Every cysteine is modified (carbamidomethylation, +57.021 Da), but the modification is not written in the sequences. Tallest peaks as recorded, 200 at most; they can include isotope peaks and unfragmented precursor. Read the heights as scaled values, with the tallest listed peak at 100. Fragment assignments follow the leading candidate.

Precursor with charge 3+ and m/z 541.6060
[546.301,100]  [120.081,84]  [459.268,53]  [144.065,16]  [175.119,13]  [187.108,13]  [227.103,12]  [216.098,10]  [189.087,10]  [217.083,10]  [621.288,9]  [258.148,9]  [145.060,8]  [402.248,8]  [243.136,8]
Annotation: y(1) +R = 175.119, y(4) +AVG = 402.248, y(5) +G = 459.268, y(6) +S = 546.301, b(2) +DT = 217.083, b(6) = 621.288, a(2) = 189.087, internal SG = 145.060, internal VS = 187.108, internal SGA = 216.098, internal LE = 243.136, internal SGL = 258.148, immonium F = 120.081
Peptide: DTFSGLLEDVSGAVGR - 90%
Bond coverage: 6 of 15; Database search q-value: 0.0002; Observed mass: 1621.796 Da

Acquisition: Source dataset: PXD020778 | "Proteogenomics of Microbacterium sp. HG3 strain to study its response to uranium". This one is from Microbacterium sp. Sample details: strain: HG3. enzyme=trypsin. The instrument was Q Exactive HF.